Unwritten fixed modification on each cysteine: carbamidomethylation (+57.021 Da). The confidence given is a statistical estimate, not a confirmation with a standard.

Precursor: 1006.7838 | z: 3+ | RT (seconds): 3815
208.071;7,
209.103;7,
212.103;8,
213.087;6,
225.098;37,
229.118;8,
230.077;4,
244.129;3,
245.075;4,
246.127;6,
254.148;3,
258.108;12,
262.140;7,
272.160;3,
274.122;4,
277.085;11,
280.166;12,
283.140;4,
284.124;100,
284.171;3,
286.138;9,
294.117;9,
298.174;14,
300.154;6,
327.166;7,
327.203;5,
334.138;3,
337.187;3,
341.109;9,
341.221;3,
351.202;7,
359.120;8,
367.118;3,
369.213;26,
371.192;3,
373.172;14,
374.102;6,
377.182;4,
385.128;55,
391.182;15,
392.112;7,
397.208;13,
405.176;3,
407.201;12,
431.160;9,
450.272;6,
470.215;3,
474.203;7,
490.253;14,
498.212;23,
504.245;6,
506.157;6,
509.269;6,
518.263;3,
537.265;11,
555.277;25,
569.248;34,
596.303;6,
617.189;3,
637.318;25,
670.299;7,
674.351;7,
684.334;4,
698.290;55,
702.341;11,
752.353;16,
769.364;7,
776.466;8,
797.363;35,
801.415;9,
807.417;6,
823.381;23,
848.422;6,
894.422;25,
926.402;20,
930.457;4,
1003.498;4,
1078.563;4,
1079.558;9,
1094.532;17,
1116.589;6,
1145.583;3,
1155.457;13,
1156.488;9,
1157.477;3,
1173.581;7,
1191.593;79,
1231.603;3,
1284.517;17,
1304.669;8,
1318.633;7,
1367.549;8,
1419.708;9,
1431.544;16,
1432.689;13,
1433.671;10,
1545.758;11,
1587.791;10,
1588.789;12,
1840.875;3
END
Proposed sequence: SHCIAEVENDEM(ox)PADLPSLAADFVES(fo)K (strong, 90%)
Theoretical neutral mass: 3017.3270 Da; Share of listed intensity explained: 78%; Bond coverage: 21 of 26; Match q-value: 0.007; Protein's organism: Homo sapiens; Observed mass: 3017.330 Da
Marked peaks:
mz,ion
262.140,y2
391.182,y3
490.253,y4
637.318,y5
752.353,y6
823.381,y7
894.422,y8
1094.532,y10
1191.593,y11
596.303,y11++
1304.669,y12
1419.708,y13
1587.791,y15
225.098,b2
385.128,b3
498.212,b4
569.248,b5
698.290,b6
797.363,b7
926.402,b8
1155.457,b10
1284.517,b11
1431.544,b12
244.129,y2-H2O
373.172,y3-H2O
1173.581,y11-H2O
367.118,b3-H2O
1367.549,b12-CH4SO
470.215,a4
670.299,a6
769.364,a7
229.118,int. EV
230.077,int. ND
245.075,int. DE
246.127,int. CI-CO
254.148,int. SLA-H2O
258.108,int. AAD
272.160,int. SLA
274.122,int. CI
277.085,int. EM(ox)
280.166,int. LPS-H2O
284.124,int. PAD
298.174,int. LPS
300.154,int. AEV
334.138,int. ADF
341.109,int. END-H2O
359.120,int. END
369.213,int. PSLA
371.192,int. LAAD
374.102,int. DEM(ox)-H2O
392.112,int. DEM(ox)
397.208,int. PADL
405.176,int. AADF
431.160,int. M(ox)PAD
474.203,int. CIAE
506.157,int. NDEM(ox)
555.277,int. PSLAAD
1588.789,y15 iso1

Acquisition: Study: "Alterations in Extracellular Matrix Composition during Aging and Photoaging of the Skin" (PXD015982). The sample analysed here came from Homo sapiens. Sample details: material: skin, inner arm (sun-protected); extract: cellular fraction (NaCl/CHAPS). Peptides were generated by digestion with trypsin. Tandem mass spectra were obtained on LTQ Orbitrap Velos.